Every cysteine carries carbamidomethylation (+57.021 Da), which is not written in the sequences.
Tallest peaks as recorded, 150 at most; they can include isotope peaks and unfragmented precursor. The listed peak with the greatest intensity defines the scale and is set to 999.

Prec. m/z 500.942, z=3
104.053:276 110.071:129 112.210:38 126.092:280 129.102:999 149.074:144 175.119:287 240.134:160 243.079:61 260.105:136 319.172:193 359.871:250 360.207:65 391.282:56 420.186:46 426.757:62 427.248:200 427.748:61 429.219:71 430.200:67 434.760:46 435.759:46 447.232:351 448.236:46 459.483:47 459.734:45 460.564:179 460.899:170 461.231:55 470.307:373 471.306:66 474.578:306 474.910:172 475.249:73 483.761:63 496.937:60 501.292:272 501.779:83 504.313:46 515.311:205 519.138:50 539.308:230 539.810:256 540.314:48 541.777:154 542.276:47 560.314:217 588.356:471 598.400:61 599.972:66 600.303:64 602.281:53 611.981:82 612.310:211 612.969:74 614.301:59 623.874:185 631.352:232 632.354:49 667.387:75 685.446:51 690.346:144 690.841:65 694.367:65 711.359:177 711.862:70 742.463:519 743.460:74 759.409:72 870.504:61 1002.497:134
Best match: LKEKNEQALQGSR - very high, 99%
PTMs: none
Chemical formula: C62H109N21O22
Monoisotopic mass: 1499.8056 Da
Explained intensity: 17%
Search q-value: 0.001
From protein: Cyclic nucleotide-binding domain-containing protein (DPMN_118652, A0A9D4GKH2)
Position in protein: 39-51
Taxon: Dreissena polymorpha
Precursor neutral mass: 1499.804 Da
Fragment ions: 175.119 y1 | 319.172 y3 | 429.219 y4-H2O | 430.200 y4-NH3 | 447.232 y4 | 448.236 y4 isotope | 560.314 y5 | 631.352 y6 | 632.354 y6 isotope | 694.367 y12++ | 759.409 y7 | 1002.497 y9

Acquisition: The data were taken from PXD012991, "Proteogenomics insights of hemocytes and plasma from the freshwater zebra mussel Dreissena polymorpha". In terms of species, the sample is from Dreissena polymorpha. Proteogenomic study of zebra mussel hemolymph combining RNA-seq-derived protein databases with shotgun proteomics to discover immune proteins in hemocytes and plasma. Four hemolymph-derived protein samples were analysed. The digest was prepared with trypsin. Note that the instrument was Q Exactive.